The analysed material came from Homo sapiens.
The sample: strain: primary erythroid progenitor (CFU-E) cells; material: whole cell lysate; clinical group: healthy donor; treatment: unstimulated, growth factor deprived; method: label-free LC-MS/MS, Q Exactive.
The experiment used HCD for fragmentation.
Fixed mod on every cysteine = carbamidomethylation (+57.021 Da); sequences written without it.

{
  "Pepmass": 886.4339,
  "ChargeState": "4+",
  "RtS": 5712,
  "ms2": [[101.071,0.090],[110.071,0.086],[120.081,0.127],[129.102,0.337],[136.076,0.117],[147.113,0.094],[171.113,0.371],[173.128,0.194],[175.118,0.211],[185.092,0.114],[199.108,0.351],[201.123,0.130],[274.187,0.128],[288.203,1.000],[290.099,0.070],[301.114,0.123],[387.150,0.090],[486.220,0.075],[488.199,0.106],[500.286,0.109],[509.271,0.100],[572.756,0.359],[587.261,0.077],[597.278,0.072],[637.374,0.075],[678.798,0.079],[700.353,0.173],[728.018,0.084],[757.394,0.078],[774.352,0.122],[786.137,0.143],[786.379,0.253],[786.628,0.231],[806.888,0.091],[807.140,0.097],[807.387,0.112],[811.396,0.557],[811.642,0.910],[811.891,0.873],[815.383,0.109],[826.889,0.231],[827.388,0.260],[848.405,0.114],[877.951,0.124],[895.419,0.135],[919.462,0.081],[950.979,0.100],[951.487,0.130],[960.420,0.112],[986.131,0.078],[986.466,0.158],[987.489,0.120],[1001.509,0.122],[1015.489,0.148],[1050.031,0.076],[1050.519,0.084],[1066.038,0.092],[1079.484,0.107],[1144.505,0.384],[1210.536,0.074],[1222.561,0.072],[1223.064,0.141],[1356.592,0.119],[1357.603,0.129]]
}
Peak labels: 175.118 is y1, 288.203 is y2, 500.286 is y4, 774.352 is y6, 960.420 is y8, 1144.505 is y10, 572.756 is y10++, 1356.592 is y12, 678.798 is y12++, 826.889 is y15++, 895.419 is y16++, 597.278 is y16+++, 728.018 is y19+++, 1222.561 is y21++, 815.383 is y21+++, 848.405 is y22+++, 986.466 is y26+++, 1015.489 is y27+++, 811.396 is y29++++, 290.099 is int SSD, 387.150 is int PSSD, 486.220 is int PSSDV, 509.271 is int PAKPD, 110.071 is imm H, 120.081 is imm F, 136.076 is imm Y, 811.642 is y29++++ 13C, 811.891 is y29++++ 13C2, 827.388 is y15++ 13C, 1223.064 is y21++ 13C, 1357.603 is y12 13C
Possible peptides:
* ATKTPSSDVLVFDYTKHPAKPDPSGECNPDLR, very likely, 90%
Modified residues: only the fixed ones; Monoisotopic mass: 3541.7147 Da; Precursor error: -2.3 ppm; Matched intensity: 61%; Bond coverage: 15 of 31; Species: Homo sapiens; Observed mass: 3541.706 Da; Order taken from the database: A1-K3, T4-P5, S7-L10, F12-D13, Y14-K16, P18-K20, P21-D22, P23-S24, G25-E26, C27-N28, P29-D30